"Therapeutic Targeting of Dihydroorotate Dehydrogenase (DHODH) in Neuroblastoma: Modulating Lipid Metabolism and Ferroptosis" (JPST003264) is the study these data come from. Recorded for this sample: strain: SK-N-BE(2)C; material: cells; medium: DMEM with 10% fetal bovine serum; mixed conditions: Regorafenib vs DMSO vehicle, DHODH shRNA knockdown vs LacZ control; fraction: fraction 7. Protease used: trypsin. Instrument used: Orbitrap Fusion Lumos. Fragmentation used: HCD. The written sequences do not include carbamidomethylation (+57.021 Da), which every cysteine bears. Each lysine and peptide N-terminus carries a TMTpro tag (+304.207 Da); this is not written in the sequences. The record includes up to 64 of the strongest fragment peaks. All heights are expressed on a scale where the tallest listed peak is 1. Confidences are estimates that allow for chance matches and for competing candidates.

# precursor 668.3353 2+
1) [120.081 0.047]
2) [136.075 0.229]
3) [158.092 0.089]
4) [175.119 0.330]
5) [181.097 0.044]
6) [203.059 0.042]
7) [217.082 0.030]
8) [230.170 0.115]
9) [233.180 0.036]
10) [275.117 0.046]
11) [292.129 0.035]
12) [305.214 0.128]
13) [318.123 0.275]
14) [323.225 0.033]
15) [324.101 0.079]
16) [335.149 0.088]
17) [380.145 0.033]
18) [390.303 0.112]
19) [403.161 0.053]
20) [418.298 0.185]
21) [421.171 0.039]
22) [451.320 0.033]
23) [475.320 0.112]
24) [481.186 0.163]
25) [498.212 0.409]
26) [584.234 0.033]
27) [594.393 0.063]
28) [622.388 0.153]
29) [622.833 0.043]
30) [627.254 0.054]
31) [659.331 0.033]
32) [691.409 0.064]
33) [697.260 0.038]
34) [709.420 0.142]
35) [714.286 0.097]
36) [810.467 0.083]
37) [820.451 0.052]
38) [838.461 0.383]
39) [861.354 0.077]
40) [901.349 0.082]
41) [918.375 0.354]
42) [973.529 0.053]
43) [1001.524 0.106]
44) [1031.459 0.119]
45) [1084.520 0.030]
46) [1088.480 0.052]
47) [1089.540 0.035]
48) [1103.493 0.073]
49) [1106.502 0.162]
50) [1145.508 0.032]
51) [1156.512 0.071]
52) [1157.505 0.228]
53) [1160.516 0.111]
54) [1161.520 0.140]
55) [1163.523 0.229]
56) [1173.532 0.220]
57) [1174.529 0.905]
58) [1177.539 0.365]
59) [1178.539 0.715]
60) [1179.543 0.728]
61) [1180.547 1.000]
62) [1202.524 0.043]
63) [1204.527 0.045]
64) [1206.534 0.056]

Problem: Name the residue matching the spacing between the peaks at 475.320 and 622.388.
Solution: The distance between the peaks is 147.068, which fits the residue mass of phenylalanine (F), 147.068.

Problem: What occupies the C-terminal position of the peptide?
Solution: Arginine [R].

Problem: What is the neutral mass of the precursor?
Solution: M = (m/z − 1.00728) × 2 = 1334.656 Da.

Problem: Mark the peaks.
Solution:
175.119 y_1
335.149 y_2
498.212 y_3
627.254 y_4
714.286 y_5
861.354 y_6
918.375 y_7
418.298 b_1
475.320 b_2
622.388 b_3
709.420 b_4
838.461 b_5
1001.524 b_6
158.092 y_1-NH3
318.123 y_2-NH3
481.186 y_3-NH3
697.260 y_5-NH3
901.349 y_7-NH3
691.409 b_4-H2O
820.451 b_5-H2O
390.303 a_1
594.393 a_3
810.467 a_5
973.529 a_6
659.331 parent-H2O^2+
292.129 internal-GFS
380.145 internal-SEY
421.171 internal-GFSE
120.081 imm F
136.075 imm Y
305.214 cleaved tag

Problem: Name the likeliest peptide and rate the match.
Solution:
1. LGFSEYCR | 99%

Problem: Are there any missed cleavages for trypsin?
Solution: Zero missed sites.

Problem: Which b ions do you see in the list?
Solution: b1, b2, b3, b4, b5 and b6.

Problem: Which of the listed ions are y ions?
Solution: y1, y2, y3, y4, y5, y6 and y7.